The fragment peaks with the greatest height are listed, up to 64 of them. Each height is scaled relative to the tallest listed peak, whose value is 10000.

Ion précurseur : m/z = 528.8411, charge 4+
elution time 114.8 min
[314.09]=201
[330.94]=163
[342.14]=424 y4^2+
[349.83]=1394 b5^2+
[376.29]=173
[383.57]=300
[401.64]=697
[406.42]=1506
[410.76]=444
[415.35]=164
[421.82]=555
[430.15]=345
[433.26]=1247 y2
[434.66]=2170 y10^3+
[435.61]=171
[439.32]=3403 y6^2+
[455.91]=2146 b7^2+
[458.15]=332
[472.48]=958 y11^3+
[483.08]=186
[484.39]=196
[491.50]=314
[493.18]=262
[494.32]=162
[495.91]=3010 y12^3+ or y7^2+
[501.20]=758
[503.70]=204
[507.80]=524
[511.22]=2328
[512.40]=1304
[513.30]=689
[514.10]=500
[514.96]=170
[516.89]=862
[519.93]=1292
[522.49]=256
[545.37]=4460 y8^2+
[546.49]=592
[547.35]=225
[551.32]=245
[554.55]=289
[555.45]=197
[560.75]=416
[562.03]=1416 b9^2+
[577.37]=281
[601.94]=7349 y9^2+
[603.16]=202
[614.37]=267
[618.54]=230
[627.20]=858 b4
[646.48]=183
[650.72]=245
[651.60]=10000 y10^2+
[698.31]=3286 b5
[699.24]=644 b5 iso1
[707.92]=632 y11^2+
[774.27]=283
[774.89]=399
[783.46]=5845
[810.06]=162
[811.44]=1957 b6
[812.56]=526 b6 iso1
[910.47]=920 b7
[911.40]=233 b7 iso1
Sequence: [+229.1629]-LLGNAIVIVLGHHLGK[+229.1629], probability 99%
Elemental formula: C93[13C]8H172N24[15N]2O22; Monoisotopic mass: 2111.3349 Da; Precursor mass error: +0.2 ppm; Bonds covered: 9 of 15

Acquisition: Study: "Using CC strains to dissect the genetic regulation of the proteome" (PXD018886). Sample source (organism): Mus musculus. Experimental condition: material: liver; strain: Collaborative Cross inbred strains (mixed); mixed: 10 Collaborative Cross mice of both sexes plus pooled reference channel. The proteins had been digested by trypsin. How were the spectra acquired? On Orbitrap Fusion Lumos, using CID. Fragment tolerance: 0.5 m/z.